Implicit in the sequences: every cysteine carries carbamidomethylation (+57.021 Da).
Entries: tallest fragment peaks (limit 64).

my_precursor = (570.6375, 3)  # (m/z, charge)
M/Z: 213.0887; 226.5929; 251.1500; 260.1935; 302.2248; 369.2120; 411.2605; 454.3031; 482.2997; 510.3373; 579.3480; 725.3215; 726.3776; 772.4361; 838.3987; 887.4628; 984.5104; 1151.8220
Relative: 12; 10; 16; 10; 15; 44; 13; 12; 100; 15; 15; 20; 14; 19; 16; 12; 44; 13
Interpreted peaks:
260.19,y2+
510.34,y4+
772.44,y6+
887.46,y7+
984.51,y8+
369.21,b3+
482.30,b4+
579.35,b5+
726.38,b6+
454.30,a4+
251.15,internal-LH
411.26,internal-PK[Lactyl]I
725.32,internal-PDFDLH
Leading candidate: APK[Lactyl]IPM[Oxidation]PDFDLHLK (0.35)
Observed mass: 1708.891 Da

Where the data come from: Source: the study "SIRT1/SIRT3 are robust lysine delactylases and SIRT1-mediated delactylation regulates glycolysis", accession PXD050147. The analysed material came from Homo sapiens. Sample conditions: strain: HepG2; material: cells; health: hepatoblastoma; genotype: SIRT1 knockout; extract: lysine lactylation peptide enrichment (pan anti-Kla). The peptides result from digestion with trypsin. Instrument and fragmentation method: Q Exactive HF, HCD.